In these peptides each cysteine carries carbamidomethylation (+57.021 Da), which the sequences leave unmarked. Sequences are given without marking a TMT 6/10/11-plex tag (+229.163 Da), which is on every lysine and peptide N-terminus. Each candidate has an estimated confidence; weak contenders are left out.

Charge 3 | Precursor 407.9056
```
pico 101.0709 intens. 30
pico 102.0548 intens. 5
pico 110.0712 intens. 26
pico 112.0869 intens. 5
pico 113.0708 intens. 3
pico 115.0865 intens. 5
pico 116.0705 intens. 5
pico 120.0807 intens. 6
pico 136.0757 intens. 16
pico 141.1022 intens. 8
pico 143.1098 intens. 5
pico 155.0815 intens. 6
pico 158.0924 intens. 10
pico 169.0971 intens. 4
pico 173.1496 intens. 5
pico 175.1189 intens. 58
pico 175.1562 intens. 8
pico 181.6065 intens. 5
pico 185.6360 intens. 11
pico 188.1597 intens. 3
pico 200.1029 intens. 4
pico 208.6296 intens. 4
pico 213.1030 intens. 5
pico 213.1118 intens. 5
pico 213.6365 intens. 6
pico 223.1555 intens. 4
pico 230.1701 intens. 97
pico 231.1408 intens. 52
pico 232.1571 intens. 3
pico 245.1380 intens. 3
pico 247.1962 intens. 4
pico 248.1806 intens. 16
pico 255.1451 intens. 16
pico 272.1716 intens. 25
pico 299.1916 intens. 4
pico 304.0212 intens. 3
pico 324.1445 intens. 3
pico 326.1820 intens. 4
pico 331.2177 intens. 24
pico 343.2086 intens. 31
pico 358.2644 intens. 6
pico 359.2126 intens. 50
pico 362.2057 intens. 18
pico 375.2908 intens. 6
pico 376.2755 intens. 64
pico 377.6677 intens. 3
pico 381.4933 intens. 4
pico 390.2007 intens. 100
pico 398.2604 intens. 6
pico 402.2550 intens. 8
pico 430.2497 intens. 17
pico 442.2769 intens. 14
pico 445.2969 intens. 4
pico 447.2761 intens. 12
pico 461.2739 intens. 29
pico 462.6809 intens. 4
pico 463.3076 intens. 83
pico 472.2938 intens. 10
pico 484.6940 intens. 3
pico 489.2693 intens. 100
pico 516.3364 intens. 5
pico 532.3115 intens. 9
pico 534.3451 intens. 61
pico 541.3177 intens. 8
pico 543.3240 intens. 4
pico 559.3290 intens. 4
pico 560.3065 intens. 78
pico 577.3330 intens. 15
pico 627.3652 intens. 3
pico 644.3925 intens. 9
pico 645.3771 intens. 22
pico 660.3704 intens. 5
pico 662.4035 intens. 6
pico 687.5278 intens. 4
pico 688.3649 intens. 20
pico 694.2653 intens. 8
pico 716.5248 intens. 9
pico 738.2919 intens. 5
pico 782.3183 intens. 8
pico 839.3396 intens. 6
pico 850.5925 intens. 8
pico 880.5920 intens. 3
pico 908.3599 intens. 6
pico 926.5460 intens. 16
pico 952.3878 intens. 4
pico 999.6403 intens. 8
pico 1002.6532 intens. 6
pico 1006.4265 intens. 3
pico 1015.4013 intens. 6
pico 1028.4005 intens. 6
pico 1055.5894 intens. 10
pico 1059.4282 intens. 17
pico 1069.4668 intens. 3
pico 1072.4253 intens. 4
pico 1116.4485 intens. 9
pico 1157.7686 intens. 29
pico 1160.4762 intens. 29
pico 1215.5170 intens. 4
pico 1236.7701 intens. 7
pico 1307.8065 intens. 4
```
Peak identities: y1 +K (376.2755), y2 +S (463.3076), y2++ (232.1571), y3 +A (534.3451), y4 +Q (662.4035), b1 +C (390.2007), b2 +V (489.2693), b3 +A (560.3065), b4 +Q (688.3649), y1-H2O (358.2644), y2-H2O (445.2969), y2-H2O++ (223.1555), y3-H2O (516.3364), y4-H2O (644.3925), y4-NH3 (645.3771), a1 (362.2057), a2 (461.2739), a3 (532.3115), a4 (660.3704), Imm-Q (101.0709), intact tag (230.1701)
Match: CVAQASK (confident, 99%)
Calculated mass: 1220.6953 Da
Explained intensity: 49%
Bond coverage: 6 of 6
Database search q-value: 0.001
Source protein: 26S proteasome non-ATPase regulatory subunit 11 (PSMD11, O00231)
Taxon: Homo sapiens
Precursor neutral mass: 1220.695 Da
Residues whose order the peaks leave open: none

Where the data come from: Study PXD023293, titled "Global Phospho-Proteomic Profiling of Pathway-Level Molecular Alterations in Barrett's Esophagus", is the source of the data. The sample was sourced from Homo sapiens. Recorded for this sample: material: esophageal biopsy; multiplexed: Barrett's esophagus, paired adjacent normal and non-Barrett's control biopsies. Digested with trypsin. Mass spectrometer: Q Exactive HF-X. Where isotope peaks gave a fragment's charge, it was converted to its singly charged m/z.